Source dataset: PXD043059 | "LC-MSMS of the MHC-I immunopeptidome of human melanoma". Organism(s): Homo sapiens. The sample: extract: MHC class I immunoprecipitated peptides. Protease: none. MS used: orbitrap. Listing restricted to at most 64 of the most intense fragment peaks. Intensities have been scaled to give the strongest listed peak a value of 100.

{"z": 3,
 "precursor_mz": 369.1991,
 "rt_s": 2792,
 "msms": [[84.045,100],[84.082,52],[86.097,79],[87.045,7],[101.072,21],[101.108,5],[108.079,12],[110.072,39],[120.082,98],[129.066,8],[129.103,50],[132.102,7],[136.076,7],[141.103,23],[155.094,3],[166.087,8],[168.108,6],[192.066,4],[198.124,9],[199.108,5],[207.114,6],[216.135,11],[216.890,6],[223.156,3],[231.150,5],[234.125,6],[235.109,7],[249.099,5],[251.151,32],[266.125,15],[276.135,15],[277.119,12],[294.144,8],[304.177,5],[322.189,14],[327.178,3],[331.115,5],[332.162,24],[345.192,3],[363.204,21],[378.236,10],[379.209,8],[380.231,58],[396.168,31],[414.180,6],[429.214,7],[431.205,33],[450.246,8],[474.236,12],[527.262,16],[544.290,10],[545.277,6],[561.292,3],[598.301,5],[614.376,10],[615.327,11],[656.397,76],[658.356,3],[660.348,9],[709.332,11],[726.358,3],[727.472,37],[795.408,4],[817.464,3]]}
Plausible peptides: {"KSFQAIHQF": "near certain, 99%"}
Mods: none | Formula: C52H76N14O13 | Theoretical neutral mass: 1104.5716 Da | Precursor error: +3.5 ppm | Bonds covered: 7 of 8 | Organism: Homo sapiens | Measured neutral mass: 1104.575 Da | Order not fixed by the main ion series: K1-S2
Assignments: 166.087 y1, 294.144 y2, 431.205 y3, 544.290 y4, 615.327 y5, 216.135 b2, 363.204 b3, 276.135 y2-H2O, 277.119 y2-NH3, 414.180 y3-NH3, 527.262 y4-NH3, 598.301 y5-NH3, 726.358 y6-NH3, 198.124 b2-H2O, 199.108 b2-NH3, 345.192 b3-H2O, 474.236 b4-NH3, 545.277 b5-NH3, 658.356 b6-NH3, 101.108 a1, 322.189 int(AIH), 379.209 int(IHQ), 450.246 int(QAIH), 84.045 immonium Q-NH3, 84.082 immonium K-NH3, 86.097 immonium L/I, 101.072 immonium Q, 110.072 immonium H, 120.082 immonium F